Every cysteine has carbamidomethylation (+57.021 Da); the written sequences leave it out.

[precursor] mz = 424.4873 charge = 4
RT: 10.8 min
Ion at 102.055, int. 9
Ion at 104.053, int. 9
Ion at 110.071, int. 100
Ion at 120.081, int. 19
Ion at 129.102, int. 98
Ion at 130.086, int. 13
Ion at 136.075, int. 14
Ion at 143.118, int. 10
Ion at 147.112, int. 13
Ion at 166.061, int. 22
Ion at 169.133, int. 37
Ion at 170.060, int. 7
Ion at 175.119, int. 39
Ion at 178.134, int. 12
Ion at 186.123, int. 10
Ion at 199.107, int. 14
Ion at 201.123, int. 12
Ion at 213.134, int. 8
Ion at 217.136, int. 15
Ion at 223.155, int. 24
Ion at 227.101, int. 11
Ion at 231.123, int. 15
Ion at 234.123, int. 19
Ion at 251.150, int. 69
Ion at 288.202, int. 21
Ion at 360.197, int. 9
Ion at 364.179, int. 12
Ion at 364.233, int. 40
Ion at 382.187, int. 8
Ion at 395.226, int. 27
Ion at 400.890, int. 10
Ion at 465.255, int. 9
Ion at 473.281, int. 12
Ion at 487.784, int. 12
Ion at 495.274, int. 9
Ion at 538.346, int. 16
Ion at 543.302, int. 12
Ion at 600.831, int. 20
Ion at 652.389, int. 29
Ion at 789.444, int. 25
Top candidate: LHLMPEGKHNLHLR
How sure: confident
Elemental formula: C75H123N25O18S
Calculated monoisotopic mass: 1693.9199 Da
Observed mass: 1693.920 Da
Stretches of unproven order: L1-H2, P5-E6, G7-K8
Ions assigned: 102.055 immonium E, 104.053 immonium M, 110.071 immonium H, 175.119 y(1), 186.123 internal GK, 199.107 internal PE-CO, 213.134 y(3)^2+, 223.155 a(2), 227.101 internal PE, 251.150 b(2), 288.202 y(2), 364.233 b(3), 382.187 internal HLM, 395.226 y(6)^2+, 400.890 y(10)^3+, 487.784 y(8)^2+, 495.274 b(4), 538.346 y(4), 543.302 y(9)-H2O^2+, 600.831 y(10)^2+, 652.389 y(5), 789.444 y(6)

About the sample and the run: Taxon: Homo sapiens. Sample details: strain: ZR-75-1; material: cultured breast cancer cells; health: breast carcinoma cell line; method: label-free LC-MS/MS, Q Exactive. Enzyme used for proteolysis: trypsin. Fragmentation technique: HCD.